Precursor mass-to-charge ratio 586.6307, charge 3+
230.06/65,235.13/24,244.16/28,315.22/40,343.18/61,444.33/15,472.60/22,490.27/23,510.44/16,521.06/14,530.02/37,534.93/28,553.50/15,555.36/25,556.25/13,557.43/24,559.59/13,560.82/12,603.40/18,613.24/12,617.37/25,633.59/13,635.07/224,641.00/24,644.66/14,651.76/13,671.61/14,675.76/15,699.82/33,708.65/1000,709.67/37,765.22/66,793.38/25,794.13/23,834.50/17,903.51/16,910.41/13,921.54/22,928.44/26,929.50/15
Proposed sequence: DGGLFIPHSPNRFPGF
Reliability: 0.99
Alternative assignments: n/a
Theoretical neutral mass: 1756.8685 Da
Mass error: +1.0 ppm
Cleavages seen: 5 of 15
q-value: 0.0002
Measured neutral mass: 1756.870 Da
Ions assigned: 230.06 = b3, 315.22 = a4, 343.18 = b4, 490.27 = b5, 635.07 = y11++, 708.65 = y12++, 765.22 = y13++, 793.38 = y14++, 921.54 = y8

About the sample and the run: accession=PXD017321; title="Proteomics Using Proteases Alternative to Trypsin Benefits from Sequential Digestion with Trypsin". The sample is from Schizosaccharomyces pombe OY26. Recorded for this sample: strain: oy26; material: whole cell lysate; extract: in-gel digest with AspN. The protein sample was treated with Asp-N for digestion. Instrument and fragmentation method: LTQ Orbitrap Elite, CID. The fragment scans are low resolution (about ±0.5 m/z).